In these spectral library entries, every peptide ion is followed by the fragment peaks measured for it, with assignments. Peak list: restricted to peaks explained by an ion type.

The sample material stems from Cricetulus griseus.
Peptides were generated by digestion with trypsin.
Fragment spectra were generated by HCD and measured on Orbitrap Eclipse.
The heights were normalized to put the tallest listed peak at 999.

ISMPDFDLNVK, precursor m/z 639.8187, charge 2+
147.1125 ... 176 [y1]
173.1276 ... 211 [a2]
183.1125 ... 133 [b2-H2O]
201.1229 ... 353 [b2]
314.1533 ... 94 [b3-H2O]
360.2235 ... 74 [y3]
473.3108 ... 115 [y4]
474.2437 ... 530 [y8²⁺]
475.1787 ... 81 [PDFD internal]
539.7643 ... 132 [y9²⁺]
702.3098 ... 84 [PDFDLN internal]
735.4028 ... 168 [y6]
850.4353 ... 299 [y7]
947.4806 ... 999 [y8]
1078.5273 ... 93 [y9]
1165.5514 ... 190 [y10]
Estimated confidence: secure, 99%